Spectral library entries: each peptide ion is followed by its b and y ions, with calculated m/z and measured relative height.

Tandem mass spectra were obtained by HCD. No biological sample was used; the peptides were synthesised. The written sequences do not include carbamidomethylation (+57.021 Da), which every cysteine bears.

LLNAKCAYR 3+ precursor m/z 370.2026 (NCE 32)
175.12  226 "y1"
227.18  48 "b2"
285.13  21 "y4 2+"
338.18  97 "y2"
341.22  9 "b3"
349.18  193 "y5 2+"
384.69  152 "y6 2+"
409.22  265 "y3"
441.72  160 "y7 2+"
498.26  75 "y8 2+"
569.25  999 "y4"
697.35  354 "y5"
768.38  250 "y6"
882.43  77 "y7"

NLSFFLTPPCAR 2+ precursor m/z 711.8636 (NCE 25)
175.12  34 "y1"
228.13  338 "b2"
315.17  95 "b3"
462.23  31 "b4"
481.25  14 "y8 2+"
503.24  30 "y4"
600.29  999 "y5"
609.30  100 "b5"
701.34  594 "y6"
722.39  85 "b6"
814.42  356 "y7"
823.43  95 "b7"
961.49  400 "y8"
1108.56  223 "y9"
1195.59  255 "y10"

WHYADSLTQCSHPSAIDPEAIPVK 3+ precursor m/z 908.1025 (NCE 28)
147.11  132 "y1"
246.18  42 "y2"
324.15  999 "b2"
343.23  745 "y3"
456.32  55 "y4"
487.21  309 "b3"
527.36  50 "y5"
558.25  49 "b4"
673.27  68 "b5"
743.81  111 "b12 2+"
753.45  352 "y7"
868.48  86 "y8"
925.46  50 "y17 2+"
985.43  203 "b17 2+"
1025.52  79 "y19 2+"
1083.03  110 "y20 2+"
1118.55  175 "y21 2+"
1133.99  149 "b20 2+"
1190.54  121 "b21 2+"
1200.08  420 "y22 2+"
1236.68  194 "y12"

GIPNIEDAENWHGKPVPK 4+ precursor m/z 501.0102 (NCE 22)
147.11  5 "y1"
171.11  79 "b2"
244.17  16 "y2"
381.73  4 "y7 2+"
421.56  23 "y11 3+"
440.29  4 "y4"
474.77  8 "y8 2+"
495.29  34 "b5"
502.92  9 "y13 3+"
531.80  53 "y9 2+"
540.61  24 "y14 3+"
596.32  46 "y10 2+"
610.98  999 "y16 3+"
631.84  30 "y11 2+"
689.35  78 "y12 2+"
753.87  43 "y13 2+"
810.40  58 "b8"
810.41  58 "y14 2+"
867.43  15 "y15 2+"

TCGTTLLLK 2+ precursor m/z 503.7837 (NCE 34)
147.11  284 "y1"
260.20  281 "y2"
262.09  297 "b2"
319.11  63 "b3"
373.28  211 "y3"
420.15  17 "b4"
453.26  171 "y8 2+"
486.36  90 "y4"
587.41  140 "y5"
634.29  17 "b6"
688.46  151 "y6"
745.48  999 "y7"
747.37  12 "b7"
905.51  158 "y8"

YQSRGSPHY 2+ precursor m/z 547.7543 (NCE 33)
182.08  68 "y1"
292.13  154 "b2"
319.14  302 "y2"
340.16  174 "b6 2+"
379.16  19 "b3"
388.69  200 "b7 2+"
402.19  16 "y7 2+"
416.19  179 "y3"
457.22  926 "b8 2+"
466.22  761 "y8 2+"
535.26  67 "b4"
560.25  51 "y5"
592.28  32 "b5"
679.32  999 "b6"
716.35  29 "y6"
776.37  110 "b7"
803.38  276 "y7"
913.43  139 "b8"
931.44  133 "y8"

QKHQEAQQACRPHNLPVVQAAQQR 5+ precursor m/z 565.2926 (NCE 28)
175.12  65 "y1"
216.12  33 "y3 2+"
251.64  40 "y4 2+"
257.16  55 "b2"
287.16  34 "y5 2+"
303.18  97 "y2"
351.19  64 "y6 2+"
400.72  39 "y7 2+"
431.24  307 "y3"
502.27  615 "y4"
533.92  46 "b13 3+"
571.94  197 "b14 3+"
573.31  999 "y5"
609.63  682 "b15 3+"
641.98  177 "b16 3+"
651.32  49 "b5"
675.01  987 "b17 3+"
701.37  625 "y6"
708.03  345 "b18 3+"
750.72  116 "b19 3+"
774.39  56 "b20 3+"
857.40  71 "b14 2+"
913.95  208 "b15 2+"
1012.01  56 "b17 2+"

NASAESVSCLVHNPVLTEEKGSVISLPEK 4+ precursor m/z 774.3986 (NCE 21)
147.11  19 "y1"
186.09  350 "b2"
187.11  20 "y3 2+"
273.12  53 "b3"
344.16  34 "b4"
373.21  41 "y3"
473.20  28 "b5"
529.32  19 "y10 2+"
659.30  29 "b7"
659.69  37 "y18 3+"
783.75  53 "y21 3+"
812.76  138 "y22 3+"
845.79  83 "y23 3+"
870.43  23 "b25 3+"
874.80  303 "y24 3+"
890.44  25 "b17 2+"
917.81  360 "y25 3+"
941.49  376 "y26 3+"
970.50  999 "y27 3+"
994.18  48 "y28 3+"